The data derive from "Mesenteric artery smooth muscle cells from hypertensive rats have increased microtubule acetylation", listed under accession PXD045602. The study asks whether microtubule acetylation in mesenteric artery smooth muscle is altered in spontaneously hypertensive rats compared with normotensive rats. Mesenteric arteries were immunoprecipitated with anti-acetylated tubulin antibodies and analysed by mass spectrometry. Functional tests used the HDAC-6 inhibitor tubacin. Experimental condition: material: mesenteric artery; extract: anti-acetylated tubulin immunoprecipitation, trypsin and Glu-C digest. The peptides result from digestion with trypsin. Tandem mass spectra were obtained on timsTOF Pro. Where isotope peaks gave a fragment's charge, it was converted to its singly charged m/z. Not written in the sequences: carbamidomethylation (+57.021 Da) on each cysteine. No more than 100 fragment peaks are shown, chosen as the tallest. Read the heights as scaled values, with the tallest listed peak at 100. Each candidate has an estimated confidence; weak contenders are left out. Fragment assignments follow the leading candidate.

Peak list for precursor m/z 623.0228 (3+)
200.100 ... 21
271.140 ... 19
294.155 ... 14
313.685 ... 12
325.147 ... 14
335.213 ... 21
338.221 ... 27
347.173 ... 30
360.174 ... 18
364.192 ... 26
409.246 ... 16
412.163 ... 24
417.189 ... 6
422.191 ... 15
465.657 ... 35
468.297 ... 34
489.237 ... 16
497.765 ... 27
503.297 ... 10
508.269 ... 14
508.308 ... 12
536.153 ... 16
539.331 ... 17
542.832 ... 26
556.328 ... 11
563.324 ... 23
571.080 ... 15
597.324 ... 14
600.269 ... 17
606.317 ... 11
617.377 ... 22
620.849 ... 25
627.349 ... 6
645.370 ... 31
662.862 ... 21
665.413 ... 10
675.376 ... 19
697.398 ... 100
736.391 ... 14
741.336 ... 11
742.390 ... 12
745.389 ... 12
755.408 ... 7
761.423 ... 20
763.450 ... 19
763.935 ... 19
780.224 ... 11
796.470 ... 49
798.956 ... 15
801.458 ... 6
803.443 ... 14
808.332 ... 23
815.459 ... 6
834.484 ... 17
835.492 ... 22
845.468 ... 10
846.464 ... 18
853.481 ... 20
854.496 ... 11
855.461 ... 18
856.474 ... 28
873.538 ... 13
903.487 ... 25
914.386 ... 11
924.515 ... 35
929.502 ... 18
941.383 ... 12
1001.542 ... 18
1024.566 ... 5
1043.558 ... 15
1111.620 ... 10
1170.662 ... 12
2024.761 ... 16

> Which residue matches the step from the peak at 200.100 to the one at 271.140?
Gap 71.040: alanine (A), residue mass 71.037.

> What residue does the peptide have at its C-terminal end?
K = lysine.

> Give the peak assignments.
468.297 -> y4+; 539.331 -> y5+; 313.685 -> y6++; 697.398 -> y7+; 796.470 -> y8+; 853.481 -> y9+; 924.515 -> y10+; 763.450 -> y15++; 798.956 -> y16++; 834.484 -> y17++; 200.100 -> b2+; 271.140 -> b3+; 489.237 -> b5+; 745.389 -> b7+; 1170.662 -> b12+; 835.492 -> y9-H2O+; 503.297 -> y11-H2O++; 617.377 -> y13-NH3++; 325.147 -> b4-NH3+; 600.269 -> b6-NH3+; 364.192 -> b7-H2O++; 347.173 -> AFQ internal

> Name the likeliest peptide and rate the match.
AQAAFQKVVAGVASALAHK [0.99]

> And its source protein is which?
Hemoglobin subunit beta-2 (P11517), residues 127 to 145; the same sequence is also encoded elsewhere (other genes: 4).

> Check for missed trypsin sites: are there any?
Missed cleavages: 1; C-terminal to K7.

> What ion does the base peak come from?
The ion at m/z 697.398 is y7+, corresponding to the last 7 residues (ASALAHK), charge 1+.

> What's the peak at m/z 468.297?
That peak, m/z 468.297, is y4+: the last 4 residues (LAHK), charge 1+.